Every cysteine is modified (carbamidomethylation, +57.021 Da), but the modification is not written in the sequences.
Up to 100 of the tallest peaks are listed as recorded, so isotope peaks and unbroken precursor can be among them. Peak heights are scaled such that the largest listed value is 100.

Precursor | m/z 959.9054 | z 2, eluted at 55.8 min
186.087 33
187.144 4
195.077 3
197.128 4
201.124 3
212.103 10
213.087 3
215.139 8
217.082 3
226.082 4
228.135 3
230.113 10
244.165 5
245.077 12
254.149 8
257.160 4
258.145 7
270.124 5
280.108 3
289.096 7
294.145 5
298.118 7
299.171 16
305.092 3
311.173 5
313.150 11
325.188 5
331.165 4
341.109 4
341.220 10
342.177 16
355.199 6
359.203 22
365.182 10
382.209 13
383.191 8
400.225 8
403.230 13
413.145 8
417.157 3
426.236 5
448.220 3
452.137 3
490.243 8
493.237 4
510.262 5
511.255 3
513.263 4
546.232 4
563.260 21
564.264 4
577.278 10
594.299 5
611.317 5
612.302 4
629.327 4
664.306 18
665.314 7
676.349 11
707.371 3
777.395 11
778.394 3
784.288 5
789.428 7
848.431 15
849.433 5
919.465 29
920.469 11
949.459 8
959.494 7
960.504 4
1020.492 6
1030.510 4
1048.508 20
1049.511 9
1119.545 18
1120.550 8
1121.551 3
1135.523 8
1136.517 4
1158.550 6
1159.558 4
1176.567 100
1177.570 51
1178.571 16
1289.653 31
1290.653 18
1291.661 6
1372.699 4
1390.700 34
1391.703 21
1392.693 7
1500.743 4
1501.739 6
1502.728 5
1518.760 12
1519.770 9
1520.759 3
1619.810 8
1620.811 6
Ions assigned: 403.230 -> y4; 563.260 -> y5 +C; 676.349 -> y6 +L; 789.428 -> y7 +L; 949.459 -> y8 +C; 1020.492 -> y9 +A; 1135.523 -> y10 +D; 298.118 -> b2 +(pyro)-QW; 413.145 -> b3 +D; 784.288 -> b6 +ENQ; 257.160 -> y2-18; 258.145 -> y2-17; 546.232 -> y5-17; 280.108 -> b2-18; 270.124 -> a2; 564.264 -> y5 13C; 1136.517 -> y10 13C
Sequence: (pyro)-QWDENQDACLLCGAQK 0.90
Modified residues: cyclisation to pyroglutamate on the N-terminus
Calculated mass: 1917.7985 Da
Precursor mass error: -1.2 ppm
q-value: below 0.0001
Measured neutral mass: 1917.796 Da
Order taken from the database: Q1-W2, E4-Q6, G13-K16
Apparently also in the isolation window: ANLTQTIGAEAALSSMPSR (2+), giving 186.087 -> b2; 299.171 -> b3; 359.203 -> y3; 490.243 -> y4; 577.278 -> y5; 629.327 -> b6; 664.306 -> y6; 777.395 -> y7; 848.431 -> y8; 919.465 -> y9; 1048.508 -> y10; 1119.545 -> y11; 1176.567 -> y12; 1289.653 -> y13; 1390.700 -> y14; 1518.760 -> y15; 1619.810 -> y16

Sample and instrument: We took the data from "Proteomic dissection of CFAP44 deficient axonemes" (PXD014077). Source species: Leishmania mexicana MHOM/GT/2001/U1103. Promastigotes extracted with 1% octylglucoside, then 1M NaCl; flagellar skeletons purified by sucrose gradient centrifugation; FASP tryptic digestion; LC-MS/MS on Q Exactive; label-free quantitation (SINQ). Conditions of this sample: strain: MHOM/GT/2001/U1103 Cas9 T7; material: flagellar skeletons (axonemes) of promastigotes; genotype: parental (Cas9 T7); extract: detergent- and salt-insoluble flagellar skeleton fraction. The digestion used trypsin. The instrument was Q Exactive, and the fragmentation method was HCD.